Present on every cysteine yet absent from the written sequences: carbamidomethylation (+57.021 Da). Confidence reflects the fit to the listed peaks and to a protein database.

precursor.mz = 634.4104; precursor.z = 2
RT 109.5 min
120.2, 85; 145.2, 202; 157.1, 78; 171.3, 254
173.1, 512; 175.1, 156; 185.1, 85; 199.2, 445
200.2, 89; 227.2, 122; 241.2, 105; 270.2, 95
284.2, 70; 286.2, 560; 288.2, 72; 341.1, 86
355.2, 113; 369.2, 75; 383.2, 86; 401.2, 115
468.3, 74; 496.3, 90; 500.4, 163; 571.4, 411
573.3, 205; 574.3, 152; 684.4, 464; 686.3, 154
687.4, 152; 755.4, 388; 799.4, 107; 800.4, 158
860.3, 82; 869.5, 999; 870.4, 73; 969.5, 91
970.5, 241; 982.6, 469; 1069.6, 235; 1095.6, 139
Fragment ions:
y8: 869.5
b3: 286.2
b2: 173.1
y9: 982.6
y6: 684.4
y5: 571.4
y7: 755.4
a2: 145.2
y4: 500.4
y1: 175.1
y10: 1095.6
y3: 401.2
y2-H2O: 270.2
b5-NH3: 496.3
y3-H2O: 383.2
y1-H2O: 157.1
y8 isotope: 870.4
y2: 288.2
Sequence: TALLNALAVLLR
Probability: 0.99
Elemental formula: C58H106N16O15
Calculated monoisotopic mass: 1266.8024 Da
Precursor mass error: +3.1 ppm
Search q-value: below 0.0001
Measured neutral mass: 1266.806 Da

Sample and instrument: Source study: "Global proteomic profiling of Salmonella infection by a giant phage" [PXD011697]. Sample source (organism): Salmonella phage SPN3US. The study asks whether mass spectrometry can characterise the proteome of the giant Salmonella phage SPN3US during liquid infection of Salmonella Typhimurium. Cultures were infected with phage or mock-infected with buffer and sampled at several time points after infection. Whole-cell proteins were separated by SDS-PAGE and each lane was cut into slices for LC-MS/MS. Sample conditions: material: cells; medium: M9CA medium with glucose. Proteins were subjected to digestion with trypsin. MS/MS acquired on Orbitrap Fusion Lumos. Fragment masses are of low resolution, good to about 0.5 m/z.